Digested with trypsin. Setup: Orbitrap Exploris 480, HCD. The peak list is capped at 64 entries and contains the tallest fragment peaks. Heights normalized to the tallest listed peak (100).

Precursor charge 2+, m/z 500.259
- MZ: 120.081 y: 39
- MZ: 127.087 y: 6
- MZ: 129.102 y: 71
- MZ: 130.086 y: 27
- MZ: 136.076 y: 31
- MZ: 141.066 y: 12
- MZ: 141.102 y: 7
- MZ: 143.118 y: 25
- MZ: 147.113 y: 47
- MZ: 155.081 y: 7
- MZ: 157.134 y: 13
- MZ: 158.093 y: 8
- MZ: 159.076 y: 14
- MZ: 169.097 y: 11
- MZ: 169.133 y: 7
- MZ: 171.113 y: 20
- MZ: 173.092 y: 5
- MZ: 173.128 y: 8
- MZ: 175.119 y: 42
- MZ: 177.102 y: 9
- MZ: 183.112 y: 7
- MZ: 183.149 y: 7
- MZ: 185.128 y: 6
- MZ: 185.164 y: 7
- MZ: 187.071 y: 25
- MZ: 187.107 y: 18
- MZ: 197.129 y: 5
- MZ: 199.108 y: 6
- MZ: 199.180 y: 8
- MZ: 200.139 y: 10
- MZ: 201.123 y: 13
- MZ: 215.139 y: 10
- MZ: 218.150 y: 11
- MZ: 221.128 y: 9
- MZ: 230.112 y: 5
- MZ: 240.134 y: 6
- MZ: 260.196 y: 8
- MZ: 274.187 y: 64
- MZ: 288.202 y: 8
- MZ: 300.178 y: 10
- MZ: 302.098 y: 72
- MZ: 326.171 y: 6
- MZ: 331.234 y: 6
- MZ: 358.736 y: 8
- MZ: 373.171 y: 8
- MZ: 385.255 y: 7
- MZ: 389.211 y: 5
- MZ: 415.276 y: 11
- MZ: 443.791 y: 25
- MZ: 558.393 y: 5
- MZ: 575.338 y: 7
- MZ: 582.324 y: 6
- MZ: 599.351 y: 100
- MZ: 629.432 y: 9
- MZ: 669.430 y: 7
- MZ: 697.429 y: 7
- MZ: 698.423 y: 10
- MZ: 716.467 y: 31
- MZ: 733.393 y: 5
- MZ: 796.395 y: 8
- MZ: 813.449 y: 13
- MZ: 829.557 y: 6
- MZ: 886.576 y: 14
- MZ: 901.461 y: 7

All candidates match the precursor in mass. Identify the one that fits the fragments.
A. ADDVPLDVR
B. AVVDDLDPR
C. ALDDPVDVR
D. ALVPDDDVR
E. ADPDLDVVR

A, ADDVPLDVR. Matched b and y ions stand at 9 for A, 2 for B, 4 for C, 4 for D and 4 for E.

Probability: 99%
Marked peaks: y1-NH3 158.093 | a2 159.076 | y1 175.119 | b2 187.071 | y2 274.187 | y5^2 300.178 | b3 302.098 | internal PLD 326.171 | y3 389.211 | y5-NH3 582.324 | y5 599.351 | y6 698.423 | y7 813.449